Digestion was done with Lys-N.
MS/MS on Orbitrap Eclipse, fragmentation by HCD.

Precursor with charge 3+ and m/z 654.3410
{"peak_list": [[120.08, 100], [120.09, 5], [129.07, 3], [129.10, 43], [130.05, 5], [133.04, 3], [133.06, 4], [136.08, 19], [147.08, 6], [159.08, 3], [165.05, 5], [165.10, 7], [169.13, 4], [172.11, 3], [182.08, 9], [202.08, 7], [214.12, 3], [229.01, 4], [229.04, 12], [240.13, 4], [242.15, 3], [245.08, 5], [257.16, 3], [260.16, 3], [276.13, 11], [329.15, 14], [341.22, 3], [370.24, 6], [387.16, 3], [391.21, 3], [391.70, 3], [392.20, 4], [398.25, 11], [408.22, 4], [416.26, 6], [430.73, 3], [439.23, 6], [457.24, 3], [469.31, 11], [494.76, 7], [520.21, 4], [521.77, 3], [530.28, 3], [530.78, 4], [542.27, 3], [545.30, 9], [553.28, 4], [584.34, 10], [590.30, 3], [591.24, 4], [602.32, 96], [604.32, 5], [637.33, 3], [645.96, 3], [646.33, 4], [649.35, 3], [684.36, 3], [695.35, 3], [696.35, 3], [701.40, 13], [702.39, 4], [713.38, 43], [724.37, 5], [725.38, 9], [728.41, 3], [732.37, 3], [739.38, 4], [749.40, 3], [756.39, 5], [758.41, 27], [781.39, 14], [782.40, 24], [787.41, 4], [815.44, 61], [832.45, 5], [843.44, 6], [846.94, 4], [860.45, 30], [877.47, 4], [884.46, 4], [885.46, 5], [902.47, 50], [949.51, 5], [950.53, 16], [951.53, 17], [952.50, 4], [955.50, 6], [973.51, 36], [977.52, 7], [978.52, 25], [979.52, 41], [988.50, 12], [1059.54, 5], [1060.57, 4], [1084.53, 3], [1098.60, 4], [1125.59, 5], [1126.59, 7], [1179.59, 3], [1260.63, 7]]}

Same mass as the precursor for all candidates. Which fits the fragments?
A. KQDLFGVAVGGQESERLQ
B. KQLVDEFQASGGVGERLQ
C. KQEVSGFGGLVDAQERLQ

Select B (KQLVDEFQASGGVGERLQ). Matches among the b and y ions: 5 for A, 23 for B and 6 for C.

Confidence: 0.99
Explained peaks: [(120.08, "b2-H2O++"), (129.07, "y1-H2O"), (130.05, "y1-NH3"), (147.08, "y1"), (159.08, "int(AS)"), (202.08, "int(SGG)"), (214.12, "int(GGV)"), (240.13, "b2-NH3"), (242.15, "y2-H2O"), (245.08, "int(DE)"), (257.16, "b2"), (260.16, "y2"), (276.13, "int(FQ)"), (370.24, "b3"), (398.25, "y3-H2O"), (408.22, "y8++"), (416.26, "y3"), (430.73, "b7++"), (469.31, "b4"), (494.76, "b8++"), (520.21, "int(DEFQ)"), (530.28, "b9++"), (542.27, "y11-H2O++"), (545.30, "y4"), (584.34, "b5"), (602.32, "y5"), (684.36, "y6-NH3"), (696.35, "b6-NH3"), (701.40, "y6"), (713.38, "b6"), (758.41, "y7"), (815.44, "y8"), (832.45, "a7"), (860.45, "b7"), (884.46, "y9-H2O"), (902.47, "y9"), (955.50, "y10-H2O"), (973.51, "y10"), (988.50, "b8"), (1059.54, "b9"), (1084.53, "y11-NH3"), (1260.63, "b12")]